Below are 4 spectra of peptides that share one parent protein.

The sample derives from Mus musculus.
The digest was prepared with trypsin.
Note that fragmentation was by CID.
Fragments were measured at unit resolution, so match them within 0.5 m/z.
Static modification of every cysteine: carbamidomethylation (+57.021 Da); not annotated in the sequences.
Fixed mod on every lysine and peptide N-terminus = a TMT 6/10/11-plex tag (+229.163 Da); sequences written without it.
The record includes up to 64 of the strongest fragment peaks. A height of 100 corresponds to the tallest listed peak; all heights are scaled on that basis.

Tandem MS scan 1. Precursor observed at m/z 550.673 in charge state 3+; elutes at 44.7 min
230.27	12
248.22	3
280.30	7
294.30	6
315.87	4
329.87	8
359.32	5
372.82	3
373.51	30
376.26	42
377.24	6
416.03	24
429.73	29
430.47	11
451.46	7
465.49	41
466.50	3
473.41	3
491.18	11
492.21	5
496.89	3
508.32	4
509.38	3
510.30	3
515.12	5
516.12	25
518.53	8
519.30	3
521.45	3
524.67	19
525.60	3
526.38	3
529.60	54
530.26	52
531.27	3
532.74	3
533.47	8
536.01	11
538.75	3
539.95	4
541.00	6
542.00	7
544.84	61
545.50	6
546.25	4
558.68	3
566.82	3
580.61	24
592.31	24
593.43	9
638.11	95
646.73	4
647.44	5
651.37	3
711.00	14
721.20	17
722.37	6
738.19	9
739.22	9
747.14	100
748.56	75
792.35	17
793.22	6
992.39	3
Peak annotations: 376.26 y1 +K; 491.18 y2 +D; 592.31 y3 +T; 721.20 y4 +E; 792.35 y5 +A; 992.39 y7 +SL; 496.89 y7++; 373.51 b3++ +KAS; 429.73 b4++ +L; 465.49 b5++ +A; 529.60 b6++ +E; 580.61 b7++ +T; 638.11 b8++ +D; 544.84 parent-H2O+++; 377.24 y1 iso1; 593.43 y3 iso1; 722.37 y4 iso1; 793.22 y5 iso1
Hits:
- KASLAETDK, probability 0.99

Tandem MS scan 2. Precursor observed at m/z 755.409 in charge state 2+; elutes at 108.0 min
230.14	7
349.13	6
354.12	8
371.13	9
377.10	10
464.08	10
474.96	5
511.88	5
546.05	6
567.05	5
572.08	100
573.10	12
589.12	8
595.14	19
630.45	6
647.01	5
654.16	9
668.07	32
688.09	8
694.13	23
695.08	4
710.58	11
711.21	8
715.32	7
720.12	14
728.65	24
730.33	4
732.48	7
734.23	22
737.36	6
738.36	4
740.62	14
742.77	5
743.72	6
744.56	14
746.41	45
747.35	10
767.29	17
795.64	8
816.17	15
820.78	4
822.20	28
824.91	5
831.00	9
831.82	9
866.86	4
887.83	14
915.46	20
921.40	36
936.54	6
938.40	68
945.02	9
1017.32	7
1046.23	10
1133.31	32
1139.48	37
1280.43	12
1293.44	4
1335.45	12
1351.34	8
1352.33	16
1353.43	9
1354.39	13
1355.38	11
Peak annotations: 371.13 y3 +PVR; 589.12 y4 +W(+31.99); 688.09 y5 +V; 816.17 y6 +Q; 915.46 y7 +V; 1046.23 y8 +M; 1133.31 y9 +S; 377.10 b1 +F; 464.08 b2 +S; 595.14 b3 +M; 694.13 b4 +V; 822.20 b5 +Q; 921.40 b6 +V; 1139.48 b7 +W(+31.99); 1335.45 b9 +PV; 354.12 y3-NH3; 572.08 y4-NH3; 349.13 a1; 746.41 parent-H2O++; 573.10 y4-NH3 iso1; 695.08 b4 iso1
Hits:
- FSMVQVW(+31.99)PVR, probability 0.90

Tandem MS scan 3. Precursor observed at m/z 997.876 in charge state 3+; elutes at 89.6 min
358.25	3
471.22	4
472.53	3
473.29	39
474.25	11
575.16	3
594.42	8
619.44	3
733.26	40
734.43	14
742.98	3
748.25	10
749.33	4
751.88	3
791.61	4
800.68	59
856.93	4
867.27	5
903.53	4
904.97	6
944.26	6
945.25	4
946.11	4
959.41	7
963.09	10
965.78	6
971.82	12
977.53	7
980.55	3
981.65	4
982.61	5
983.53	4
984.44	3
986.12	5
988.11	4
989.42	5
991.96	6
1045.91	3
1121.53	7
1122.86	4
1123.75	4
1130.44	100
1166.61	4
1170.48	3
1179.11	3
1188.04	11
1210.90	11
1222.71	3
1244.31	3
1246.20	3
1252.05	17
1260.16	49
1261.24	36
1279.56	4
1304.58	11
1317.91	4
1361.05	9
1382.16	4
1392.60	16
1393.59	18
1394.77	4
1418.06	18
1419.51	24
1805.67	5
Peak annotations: 748.25 y6; 977.53 y8 +TQ; 1279.56 y11 +SSQ; 1392.60 y12 +I; 1130.44 y20++; 1188.04 y21++ +D; 1317.91 y23++ +IF; 358.25 b2 +GA; 471.22 b3 +I; 733.26 b5 +FD; 903.53 b7 +GI; 594.42 b9++ +QR; 742.98 b12++ +PLS; 800.68 b13++ +D; 856.93 b14++ +I; 1222.71 b21++; 1304.58 b22++ +Y; 1361.05 b23++ +I; 959.41 y8-H2O; 971.82 y17-H2O++; 1252.05 y22-H2O++; 1170.48 b9-NH3; 991.96 parent-H2O+++; 734.43 b5 iso1; 749.33 y6 iso1
Hits:
- GAIFDGIQRPLSDISSQTQSIYIPR, probability 0.99

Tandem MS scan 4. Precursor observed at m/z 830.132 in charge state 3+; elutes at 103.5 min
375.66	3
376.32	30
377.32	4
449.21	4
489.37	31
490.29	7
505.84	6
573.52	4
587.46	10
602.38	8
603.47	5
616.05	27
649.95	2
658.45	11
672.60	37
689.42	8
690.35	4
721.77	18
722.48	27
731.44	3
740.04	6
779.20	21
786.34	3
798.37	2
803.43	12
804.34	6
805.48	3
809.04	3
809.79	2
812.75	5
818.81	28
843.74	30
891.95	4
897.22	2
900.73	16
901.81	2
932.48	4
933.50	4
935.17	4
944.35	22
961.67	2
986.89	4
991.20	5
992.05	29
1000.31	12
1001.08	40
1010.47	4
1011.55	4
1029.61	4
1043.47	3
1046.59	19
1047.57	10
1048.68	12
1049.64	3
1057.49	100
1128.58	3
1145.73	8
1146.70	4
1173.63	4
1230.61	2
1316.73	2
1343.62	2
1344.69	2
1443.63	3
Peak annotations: 376.32 y1 +K; 489.37 y2 +I; 602.38 y3 +L; 689.42 y4 +S; 803.43 y5 +N; 932.48 y6 +E; 1046.59 y7 +N; 1145.73 y8 +V; 573.52 y8++; 658.45 y10++ +GI; 740.04 y11++ +Y; 961.67 y16++; 449.21 b7++; 1010.47 b8 +I; 505.84 b8++; 1173.63 b9 +Y; 587.46 b9++; 1230.61 b10 +G; 616.05 b10++; 1343.62 b11 +I; 672.60 b11++; 721.77 b12++ +V; 779.20 b13++ +N; 843.74 b14++ +E; 900.73 b15++ +N; 944.35 b16++ +S; 1000.31 b17++ +L; 1057.49 b18++ +I; 1029.61 y7-NH3; 377.32 y1 iso1; 490.29 y2 iso1; 690.35 y4 iso1; 804.34 y5 iso1; 1047.57 y7 iso1; 1146.70 y8 iso1
Hits:
- SHITGGDIYGIVNENSLIK, probability 0.99

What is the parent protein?
V-type proton ATPase catalytic subunit A (Atp6v1a, P50516).

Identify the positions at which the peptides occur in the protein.
GAIFDGIQRPLSDISSQTQSIYIPR (96-120), SHITGGDIYGIVNENSLIK (145-163), FSMVQVWPVR (203-212), KASLAETDK (498-506).

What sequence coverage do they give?
63 of 617 residues (10%).